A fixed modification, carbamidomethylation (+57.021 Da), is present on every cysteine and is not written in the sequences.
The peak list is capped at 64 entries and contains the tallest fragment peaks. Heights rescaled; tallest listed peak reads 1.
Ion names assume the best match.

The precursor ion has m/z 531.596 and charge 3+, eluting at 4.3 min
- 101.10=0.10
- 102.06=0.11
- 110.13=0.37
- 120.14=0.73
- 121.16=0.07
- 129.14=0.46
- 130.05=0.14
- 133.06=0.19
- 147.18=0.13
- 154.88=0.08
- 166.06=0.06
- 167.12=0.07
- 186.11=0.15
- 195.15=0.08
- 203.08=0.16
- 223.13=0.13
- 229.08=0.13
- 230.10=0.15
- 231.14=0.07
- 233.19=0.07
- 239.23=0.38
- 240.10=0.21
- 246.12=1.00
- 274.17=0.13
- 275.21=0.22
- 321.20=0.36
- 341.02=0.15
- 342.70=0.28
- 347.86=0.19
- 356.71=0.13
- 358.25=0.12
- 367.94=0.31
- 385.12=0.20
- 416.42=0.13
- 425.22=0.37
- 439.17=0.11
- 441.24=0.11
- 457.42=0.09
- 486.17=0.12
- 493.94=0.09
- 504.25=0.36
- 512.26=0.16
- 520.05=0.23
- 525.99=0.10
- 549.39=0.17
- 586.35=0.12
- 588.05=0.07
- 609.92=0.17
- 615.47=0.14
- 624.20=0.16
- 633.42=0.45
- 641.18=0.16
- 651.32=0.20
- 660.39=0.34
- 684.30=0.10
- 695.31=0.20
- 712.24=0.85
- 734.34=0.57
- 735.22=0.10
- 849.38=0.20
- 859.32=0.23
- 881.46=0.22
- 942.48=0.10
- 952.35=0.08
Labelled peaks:
147.18: y(1)+
275.21: y(2)+
504.25: y(4)+
633.42: y(5)+
734.34: y(6)+
367.94: y(6)++
881.46: y(7)+
441.24: y(7)++
952.35: y(8)+
609.92: y(10)++
660.39: y(11)++
274.17: b(2)+
512.26: b(4)+
641.18: b(5)+
321.20: b(5)++
712.24: b(6)+
356.71: b(6)++
859.32: b(7)+
129.14: y(1)-H2O+
133.06: a(1)+
246.12: a(2)+
110.13: Imm-H
120.14: Imm-F
735.22: y(6)+ iso1
Candidate peptides:
#1 CLTHEAFTETQKK (prob. 99%)
Calculated mass: 1591.7664 Da
Matched intensity: 57%
Cleavages seen: 10 of 12
Neutral mass: 1591.766 Da
Residues whose order the peaks leave open: C1-L2, T10-Q11

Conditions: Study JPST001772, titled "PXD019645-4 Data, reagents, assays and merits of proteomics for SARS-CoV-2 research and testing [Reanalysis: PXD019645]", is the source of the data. The protease here was trypsin. Instrument for these spectra: Orbitrap Fusion Lumos. Expect fragment mass errors of up to 0.5 m/z.